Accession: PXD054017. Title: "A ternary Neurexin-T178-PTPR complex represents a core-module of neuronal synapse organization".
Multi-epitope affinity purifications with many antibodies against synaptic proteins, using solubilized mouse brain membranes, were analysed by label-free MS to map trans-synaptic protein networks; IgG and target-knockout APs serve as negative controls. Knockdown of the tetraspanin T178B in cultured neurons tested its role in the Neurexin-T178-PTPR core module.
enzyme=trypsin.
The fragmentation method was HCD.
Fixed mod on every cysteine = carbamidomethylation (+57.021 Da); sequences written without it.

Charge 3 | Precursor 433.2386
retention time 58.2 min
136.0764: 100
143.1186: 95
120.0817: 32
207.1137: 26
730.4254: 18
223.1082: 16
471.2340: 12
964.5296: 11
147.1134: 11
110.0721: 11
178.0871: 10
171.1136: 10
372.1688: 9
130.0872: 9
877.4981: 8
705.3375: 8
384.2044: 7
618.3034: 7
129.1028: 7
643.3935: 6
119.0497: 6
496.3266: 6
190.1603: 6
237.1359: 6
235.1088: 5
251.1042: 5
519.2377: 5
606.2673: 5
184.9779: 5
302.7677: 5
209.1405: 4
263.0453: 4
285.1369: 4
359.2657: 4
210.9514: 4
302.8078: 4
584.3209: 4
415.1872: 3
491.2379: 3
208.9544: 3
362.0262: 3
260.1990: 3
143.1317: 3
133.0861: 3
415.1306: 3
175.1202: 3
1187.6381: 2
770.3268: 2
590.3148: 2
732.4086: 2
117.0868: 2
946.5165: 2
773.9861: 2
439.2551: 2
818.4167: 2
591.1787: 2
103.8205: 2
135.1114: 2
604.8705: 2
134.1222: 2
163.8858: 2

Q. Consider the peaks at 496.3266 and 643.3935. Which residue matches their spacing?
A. The gap comes to 147.0669. The residue that fits is phenylalanine (F), residue mass 147.0684.

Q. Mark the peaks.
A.
  147.1134 y1 +K
  260.1990 y2 +I
  359.2657 y3 +V
  496.3266 y4 +H
  643.3935 y5 +F
  730.4254 y6 +S
  877.4981 y7 +F
  439.2551 y7++
  964.5296 y8 +S
  171.1136 b2 +GI
  129.1028 y1-H2O
  130.0872 y1-NH3
  946.5165 y8-H2O
  143.1186 a2
  207.1137 SF-CO internal
  209.1405 HV-CO internal
  223.1082 YS-CO internal
  235.1088 SF internal
  237.1359 HV internal
  251.1042 YS internal
  285.1369 FH internal
  372.1688 SFH internal
  384.2044 FHV internal
  471.2340 SFHV internal
  519.2377 FSFH internal
  110.0721 Imm-H
  120.0817 Imm-F
  136.0764 Imm-Y

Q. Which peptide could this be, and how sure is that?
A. GIYSFSFHVIK
Chance of being right: 0.99

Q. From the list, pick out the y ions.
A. y1, y2, y3, y4, y5, y6, y7 and y8.

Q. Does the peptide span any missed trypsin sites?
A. None.

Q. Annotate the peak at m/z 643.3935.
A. m/z 643.3935 corresponds to y5, i.e. the last 5 residues (FHVIK), charge 1+.